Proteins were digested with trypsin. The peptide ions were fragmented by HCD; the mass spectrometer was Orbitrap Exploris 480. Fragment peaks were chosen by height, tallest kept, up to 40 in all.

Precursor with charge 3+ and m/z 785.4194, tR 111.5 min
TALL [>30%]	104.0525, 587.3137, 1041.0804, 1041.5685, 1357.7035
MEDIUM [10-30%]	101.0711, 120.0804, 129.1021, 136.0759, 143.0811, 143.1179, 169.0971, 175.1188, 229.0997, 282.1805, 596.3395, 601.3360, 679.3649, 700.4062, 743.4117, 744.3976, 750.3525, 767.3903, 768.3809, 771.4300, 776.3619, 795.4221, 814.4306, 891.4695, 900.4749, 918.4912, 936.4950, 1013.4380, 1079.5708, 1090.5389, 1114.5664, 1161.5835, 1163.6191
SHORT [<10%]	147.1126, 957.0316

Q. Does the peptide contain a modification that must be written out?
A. None.

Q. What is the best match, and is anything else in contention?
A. AAMPALSQVKPVAGDFALPSIDR
Assignment confidence: firm, 99%

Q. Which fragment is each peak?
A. y5 at 587.31, imm M at 104.05, y13 at 1357.70, y20 2+ at 1041.08, imm F at 120.08, y1 at 175.12, y6 at 700.41, y7 at 771.43, int. PA at 169.10, int. PALSQV at 596.34, int. MP at 229.10, y17-H2O 2+ at 891.47, y10 at 1090.54, b2 at 143.08, int. PAL at 282.18, y8 at 918.49, y17 2+ at 900.47, y11 at 1161.58, y13 2+ at 679.36, imm Q at 101.07, y14 2+ at 743.41, y18 2+ at 957.03

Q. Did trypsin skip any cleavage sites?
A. None present.